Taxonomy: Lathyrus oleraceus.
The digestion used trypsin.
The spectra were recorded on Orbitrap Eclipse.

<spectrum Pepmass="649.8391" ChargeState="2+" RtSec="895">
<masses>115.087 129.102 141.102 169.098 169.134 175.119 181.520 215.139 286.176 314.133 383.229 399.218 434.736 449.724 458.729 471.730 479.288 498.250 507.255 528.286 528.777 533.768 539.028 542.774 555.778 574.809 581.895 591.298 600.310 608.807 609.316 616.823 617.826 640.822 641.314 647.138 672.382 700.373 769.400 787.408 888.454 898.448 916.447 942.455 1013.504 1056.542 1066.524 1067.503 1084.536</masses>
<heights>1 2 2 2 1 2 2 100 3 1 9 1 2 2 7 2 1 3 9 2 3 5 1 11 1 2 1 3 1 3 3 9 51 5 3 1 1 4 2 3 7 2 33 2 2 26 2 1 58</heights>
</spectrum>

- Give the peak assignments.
  215.139 -> y2; 286.176 -> y3; 383.229 -> y4; 528.286 -> b5; 700.373 -> b7; 787.408 -> b8; 916.447 -> b9; 458.729 -> b9^2+; 1013.504 -> b10; 507.255 -> b10^2+; 1084.536 -> b11; 542.774 -> b11^2+; 591.298 -> b12^2+; 769.400 -> b8-H2O; 449.724 -> b9-H2O^2+; 498.250 -> b10-H2O^2+; 1066.524 -> b11-H2O; 1067.503 -> b11-NH3; 533.768 -> b11-H2O^2+; 672.382 -> a7; 888.454 -> a9; 1056.542 -> a11; 141.102 -> internal-PA-CO; 169.098 -> internal-PA; 314.133 -> internal-SEP

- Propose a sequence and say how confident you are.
  KRGGETASEPAPV (confidence 99%)

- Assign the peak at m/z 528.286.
  The identity of the m/z 528.286 peak is b5: the first 5 residues (KRGGE), charge 1+.

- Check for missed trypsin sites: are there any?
  2, after K1 and R2.